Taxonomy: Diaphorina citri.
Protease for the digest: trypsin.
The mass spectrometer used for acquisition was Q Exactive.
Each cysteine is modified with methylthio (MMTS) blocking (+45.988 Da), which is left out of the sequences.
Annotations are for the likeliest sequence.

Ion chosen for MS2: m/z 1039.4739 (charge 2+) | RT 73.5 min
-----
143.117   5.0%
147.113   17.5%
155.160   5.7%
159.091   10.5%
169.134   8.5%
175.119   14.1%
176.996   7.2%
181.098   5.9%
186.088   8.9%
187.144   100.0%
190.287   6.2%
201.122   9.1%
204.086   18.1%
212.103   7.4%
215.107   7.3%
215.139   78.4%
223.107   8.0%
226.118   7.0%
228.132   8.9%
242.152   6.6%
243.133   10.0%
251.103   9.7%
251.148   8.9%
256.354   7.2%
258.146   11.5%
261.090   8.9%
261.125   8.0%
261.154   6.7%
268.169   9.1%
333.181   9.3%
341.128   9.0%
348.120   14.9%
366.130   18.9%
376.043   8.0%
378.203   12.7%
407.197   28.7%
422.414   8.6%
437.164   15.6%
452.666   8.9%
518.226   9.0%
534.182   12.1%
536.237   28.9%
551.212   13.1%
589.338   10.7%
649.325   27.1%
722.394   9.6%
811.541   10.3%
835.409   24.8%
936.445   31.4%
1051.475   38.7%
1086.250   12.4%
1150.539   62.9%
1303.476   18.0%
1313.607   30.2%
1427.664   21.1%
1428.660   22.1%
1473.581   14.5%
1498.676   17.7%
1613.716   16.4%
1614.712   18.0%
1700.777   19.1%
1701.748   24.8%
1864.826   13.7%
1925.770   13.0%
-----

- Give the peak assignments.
  147.113  y1
407.197  y3
536.237  y4
649.325  y5
835.409  y6
936.445  y7
1051.475  y8
1150.539  y9
1313.607  y10
1427.664  y11
1498.676  y12
1613.716  y13
215.139  b2
378.203  b3
258.146  y2-H2O
518.226  y4-H2O
187.144  a2
186.088  internal AN
223.107  internal YS-CO
243.133  internal LE
251.103  internal YS
261.090  internal EM
348.120  internal YSD-H2O
366.130  internal YSD
437.164  internal YSDA
159.091  immonium W
1428.660  y11 13C
1614.712  y13 13C

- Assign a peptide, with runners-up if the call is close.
  TLYSDANYVDTWLEMEK
Match probability: 99%
Lower-ranked matches: none in contention